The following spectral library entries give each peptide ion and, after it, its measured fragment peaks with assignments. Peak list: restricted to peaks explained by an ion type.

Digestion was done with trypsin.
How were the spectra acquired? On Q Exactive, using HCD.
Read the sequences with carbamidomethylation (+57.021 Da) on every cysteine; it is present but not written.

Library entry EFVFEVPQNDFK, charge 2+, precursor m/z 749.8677
120.081	100	immonium F
129.102	66	y1-H2O
130.087	20	y1-NH3
147.113	29	y1
249.123	67	a2
259.108	12	b2-H2O
277.118	84	b2
294.181	8	y2
326.171	35	internal-EVP
340.162	11	internal-PQN
358.176	11	b3-H2O
376.187	21	b3
424.219	5	y7(2+)
455.189	22	internal-PQND
523.250	22	b4
847.427	15	y7
976.473	10	b8
1123.538	5	y9
Estimated confidence: confident, 99%

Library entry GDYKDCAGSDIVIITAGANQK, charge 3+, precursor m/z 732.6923
185.165	14	internal-IV-CO
187.144	8	internal-IT-CO
199.180	19	internal-II-CO
213.159	12	internal-IV
215.139	16	internal-IT
216.098	6	internal-AGS
227.175	9	internal-II
243.108	15	internal-NQ
257.160	6	y2-H2O
258.144	17	y2-NH3
275.171	9	y2
314.145	6	internal-ANQ
372.187	15	y3-NH3
389.214	29	y3
460.250	11	y4
500.246	8	y5-NH3
517.272	71	y5
526.192	7	b10-H2O(2+)
535.197	25	b10(2+)
571.282	7	y6-NH3
588.309	55	y6
591.740	14	b11(2+)
641.277	10	b12(2+)
672.331	9	y7-NH3
689.357	100	y7
739.273	6	b6
802.440	68	y8
810.307	14	b7
867.328	7	b8
915.525	45	y9
1014.593	15	y10
1069.388	75	b10
1182.472	35	b11
1281.540	30	b12
1394.624	6	b13
1395.627	9	b13 iso1
Estimated confidence: confident, 99%